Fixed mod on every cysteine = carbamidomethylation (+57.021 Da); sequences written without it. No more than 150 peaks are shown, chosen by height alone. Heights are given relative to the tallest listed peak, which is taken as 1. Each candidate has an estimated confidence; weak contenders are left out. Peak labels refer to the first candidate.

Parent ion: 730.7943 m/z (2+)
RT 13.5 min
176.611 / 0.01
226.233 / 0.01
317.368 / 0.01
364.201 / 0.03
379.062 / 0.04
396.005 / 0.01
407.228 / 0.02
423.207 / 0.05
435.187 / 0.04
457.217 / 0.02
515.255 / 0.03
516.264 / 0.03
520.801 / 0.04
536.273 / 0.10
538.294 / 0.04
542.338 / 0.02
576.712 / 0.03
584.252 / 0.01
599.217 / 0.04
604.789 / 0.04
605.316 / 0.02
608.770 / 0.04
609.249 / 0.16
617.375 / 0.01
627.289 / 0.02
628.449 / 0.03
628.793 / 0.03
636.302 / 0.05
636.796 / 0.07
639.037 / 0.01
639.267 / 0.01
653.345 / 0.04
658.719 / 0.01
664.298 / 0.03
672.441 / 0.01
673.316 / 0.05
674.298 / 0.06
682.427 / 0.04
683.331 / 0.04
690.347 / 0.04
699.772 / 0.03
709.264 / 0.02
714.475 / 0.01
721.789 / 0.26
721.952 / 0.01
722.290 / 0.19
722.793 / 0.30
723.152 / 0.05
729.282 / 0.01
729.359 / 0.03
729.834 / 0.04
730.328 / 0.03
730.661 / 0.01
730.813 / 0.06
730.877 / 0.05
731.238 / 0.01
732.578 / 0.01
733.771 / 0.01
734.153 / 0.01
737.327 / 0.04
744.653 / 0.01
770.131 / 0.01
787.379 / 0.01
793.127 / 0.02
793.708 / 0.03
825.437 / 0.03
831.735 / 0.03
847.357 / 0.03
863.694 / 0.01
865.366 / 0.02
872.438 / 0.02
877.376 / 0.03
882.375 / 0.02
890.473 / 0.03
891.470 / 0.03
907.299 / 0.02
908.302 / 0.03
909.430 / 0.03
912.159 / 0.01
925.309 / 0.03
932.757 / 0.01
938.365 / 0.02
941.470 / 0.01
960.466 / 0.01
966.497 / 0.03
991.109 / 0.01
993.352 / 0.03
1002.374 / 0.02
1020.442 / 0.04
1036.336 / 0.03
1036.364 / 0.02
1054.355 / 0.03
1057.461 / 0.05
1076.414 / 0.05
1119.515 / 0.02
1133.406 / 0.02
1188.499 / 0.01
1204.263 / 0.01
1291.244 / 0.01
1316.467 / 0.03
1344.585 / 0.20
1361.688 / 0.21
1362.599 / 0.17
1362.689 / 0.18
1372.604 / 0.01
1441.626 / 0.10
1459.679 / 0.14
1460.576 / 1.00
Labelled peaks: 407.228 y3, 536.273 y4, 890.473 y7, 1057.461 y8, 609.249 y9²⁺, 925.309 b7, 1054.355 b8, 872.438 y7-H2O, 1119.515 y9-H3PO4, 907.299 b7-H2O, 908.302 b7-NH3, 1036.336 b8-H2O, 1133.406 b9-H2O, 721.789 precursor-H2O²⁺, 1460.576 precursor, 722.290 precursor-H2O²⁺ isotope, 722.793 precursor-H2O²⁺ 2nd isotope, 891.470 y7 isotope
Candidate: ENCS[+79.9663]PKEEPYK (prob. 0.99)
PTMs: phosphorylation on S4 | Calculated monoisotopic mass: 1459.5691 Da | Share of listed intensity explained: 43% | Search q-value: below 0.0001 | Species: Homo sapiens | Measured neutral mass: 1459.574 Da | Order taken from the database: E1-N2, P5-E7, P9-K11

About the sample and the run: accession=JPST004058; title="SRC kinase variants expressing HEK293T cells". The biological material was derived from Homo sapiens. The sample: strain: HEK293T; material: cell lysate; extract: TiO2 phosphopeptide enrichment; genotype: GFP only (control). Protein digestion was performed with trypsin.